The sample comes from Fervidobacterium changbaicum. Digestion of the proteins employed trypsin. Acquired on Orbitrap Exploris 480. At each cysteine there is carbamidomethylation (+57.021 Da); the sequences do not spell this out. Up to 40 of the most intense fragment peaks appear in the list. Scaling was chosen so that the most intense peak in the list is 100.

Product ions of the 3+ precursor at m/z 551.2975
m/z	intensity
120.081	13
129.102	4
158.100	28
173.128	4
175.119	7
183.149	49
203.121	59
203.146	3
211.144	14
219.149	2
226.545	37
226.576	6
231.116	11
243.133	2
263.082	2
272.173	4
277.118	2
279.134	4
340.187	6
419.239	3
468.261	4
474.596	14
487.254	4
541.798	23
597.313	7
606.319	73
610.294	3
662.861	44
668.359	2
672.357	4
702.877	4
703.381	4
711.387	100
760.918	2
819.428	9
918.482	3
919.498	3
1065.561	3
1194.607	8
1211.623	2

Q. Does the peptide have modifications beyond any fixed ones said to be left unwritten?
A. No reportable modification.

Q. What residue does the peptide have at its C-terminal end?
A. R, that is, arginine.

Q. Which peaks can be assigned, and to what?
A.
175.119,y1
272.173,y2
419.239,y3
468.261,y7 2+
541.798,y8 2+
1211.623,y9
606.319,y9 2+
662.861,y10 2+
711.387,y11 2+
474.596,y11 3+
760.918,y12 2+
231.116,b2
672.357,y5-NH3
819.428,y6-NH3
1065.561,y8-NH3
1194.607,y9-NH3
597.313,y9-H2O 2+
702.877,y11-NH3 2+
203.121,a2
183.149,internal PI-CO
211.144,internal PI
243.133,internal IE
277.118,internal EF
340.187,internal PIE
487.254,internal PIEF
120.081,F immonium
703.381,y11-NH3 2+ iso1

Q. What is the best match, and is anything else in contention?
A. MVPIEFVFNRFPR
Conf.: 99%